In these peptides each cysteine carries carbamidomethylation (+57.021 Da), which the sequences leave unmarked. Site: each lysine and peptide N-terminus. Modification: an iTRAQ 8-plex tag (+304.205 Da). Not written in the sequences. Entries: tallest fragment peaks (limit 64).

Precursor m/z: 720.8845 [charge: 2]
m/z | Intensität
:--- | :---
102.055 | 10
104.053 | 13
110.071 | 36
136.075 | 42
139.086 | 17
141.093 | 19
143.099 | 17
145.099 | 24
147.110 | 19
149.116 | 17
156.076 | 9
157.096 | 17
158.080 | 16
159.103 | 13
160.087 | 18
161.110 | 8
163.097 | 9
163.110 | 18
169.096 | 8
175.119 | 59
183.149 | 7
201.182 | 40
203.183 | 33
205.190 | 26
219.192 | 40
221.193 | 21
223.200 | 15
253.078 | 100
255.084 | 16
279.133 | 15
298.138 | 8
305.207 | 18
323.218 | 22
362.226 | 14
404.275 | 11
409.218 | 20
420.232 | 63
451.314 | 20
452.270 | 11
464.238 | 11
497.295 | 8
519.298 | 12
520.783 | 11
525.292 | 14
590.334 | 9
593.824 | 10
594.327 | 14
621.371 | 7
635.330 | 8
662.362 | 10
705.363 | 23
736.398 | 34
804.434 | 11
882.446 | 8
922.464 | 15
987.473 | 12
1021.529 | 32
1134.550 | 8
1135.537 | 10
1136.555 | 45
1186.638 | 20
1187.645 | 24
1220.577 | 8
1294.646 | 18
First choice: DVADVVEYAR
Match probability: 99%
Mods: only the fixed ones; Theoretical neutral mass: 1439.7563 Da; Explained intensity: 26%; Specificity: one end was not made by the enzyme; Order taken from the database: V6-E7, Y8-A9
Ions assigned: 102.055 immonium E; 136.075 immonium Y; 175.119 y1; 409.218 y3; 420.232 b1; 519.298 b2; 590.334 b3; 705.363 b4; 736.398 y6; 804.434 b5; 922.464 y8; 1021.529 y9

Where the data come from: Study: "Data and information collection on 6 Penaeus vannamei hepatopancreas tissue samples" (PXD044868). The sample was obtained from Penaeus vannamei. Sample details: material: hepatopancreas; treatment: white spot syndrome virus infection; time: 12 h post infection. Protein cleavage by trypsin. Mass spectrometer: Q Exactive HF.